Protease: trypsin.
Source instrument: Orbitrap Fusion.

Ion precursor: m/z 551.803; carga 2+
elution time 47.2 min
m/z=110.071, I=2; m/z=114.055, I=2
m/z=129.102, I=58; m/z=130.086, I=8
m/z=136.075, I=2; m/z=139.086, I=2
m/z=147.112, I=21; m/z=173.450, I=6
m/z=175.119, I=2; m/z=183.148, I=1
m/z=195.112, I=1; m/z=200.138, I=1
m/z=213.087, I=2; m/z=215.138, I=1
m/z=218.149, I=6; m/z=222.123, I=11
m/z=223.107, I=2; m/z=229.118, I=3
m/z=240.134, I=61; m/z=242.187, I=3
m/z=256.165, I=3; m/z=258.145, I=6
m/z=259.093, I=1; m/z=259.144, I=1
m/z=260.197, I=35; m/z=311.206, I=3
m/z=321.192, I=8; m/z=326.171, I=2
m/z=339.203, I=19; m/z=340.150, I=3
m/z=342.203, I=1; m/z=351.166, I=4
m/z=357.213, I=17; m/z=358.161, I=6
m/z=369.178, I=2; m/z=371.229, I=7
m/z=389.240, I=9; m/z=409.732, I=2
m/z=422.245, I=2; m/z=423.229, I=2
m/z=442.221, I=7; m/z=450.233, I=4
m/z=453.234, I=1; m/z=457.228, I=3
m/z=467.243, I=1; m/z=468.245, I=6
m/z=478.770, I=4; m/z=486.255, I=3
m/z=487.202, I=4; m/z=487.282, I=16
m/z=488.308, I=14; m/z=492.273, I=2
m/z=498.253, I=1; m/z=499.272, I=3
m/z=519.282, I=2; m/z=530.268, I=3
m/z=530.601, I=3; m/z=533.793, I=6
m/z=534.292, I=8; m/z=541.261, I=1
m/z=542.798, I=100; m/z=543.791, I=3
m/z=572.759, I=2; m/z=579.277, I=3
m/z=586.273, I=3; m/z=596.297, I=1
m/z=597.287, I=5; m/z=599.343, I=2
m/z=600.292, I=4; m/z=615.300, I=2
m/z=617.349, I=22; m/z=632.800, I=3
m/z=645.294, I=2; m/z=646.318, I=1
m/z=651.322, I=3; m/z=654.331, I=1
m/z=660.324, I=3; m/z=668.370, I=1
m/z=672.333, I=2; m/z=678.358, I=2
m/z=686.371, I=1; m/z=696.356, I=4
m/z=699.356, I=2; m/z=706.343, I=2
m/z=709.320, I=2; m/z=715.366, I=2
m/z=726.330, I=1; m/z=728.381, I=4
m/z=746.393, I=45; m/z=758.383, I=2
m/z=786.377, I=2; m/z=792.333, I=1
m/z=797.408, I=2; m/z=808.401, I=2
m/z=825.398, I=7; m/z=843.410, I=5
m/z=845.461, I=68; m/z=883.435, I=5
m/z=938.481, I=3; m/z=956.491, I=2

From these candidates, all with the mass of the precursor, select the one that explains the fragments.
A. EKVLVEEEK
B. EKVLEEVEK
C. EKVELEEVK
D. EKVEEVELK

EKVEEVELK, choice D. The counts of b and y ions that match are 8 for A, 10 for B, 12 for C and 15 for D.

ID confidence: firm
Peak labels: y1-H2O at 129.102; y1-NH3 at 130.086; y1 at 147.112; internal VE at 229.118; b2-H2O at 240.134; y2-H2O at 242.187; b2 at 258.145; internal EE at 259.093; y2 at 260.197; b3-H2O at 339.203; internal VEE-H2O at 340.150; internal VEL at 342.203; b3 at 357.213; internal VEE at 358.161; y3-H2O at 371.229; y3 at 389.240; y7²⁺ at 423.229; internal VEEV at 457.228; b4-H2O at 468.245; y8-NH3²⁺ at 478.770; b4 at 486.255; internal EEVE at 487.202; y8²⁺ at 487.282; y4 at 488.308; parent-H2O²⁺ at 542.798; b5-H2O at 597.287; y5-H2O at 599.343; b5 at 615.300; y5 at 617.349; b6-H2O at 696.356; y6-H2O at 728.381; y6 at 746.393; b7-H2O at 825.398; b7 at 843.410; y7 at 845.461; b8-H2O at 938.481; b8 at 956.491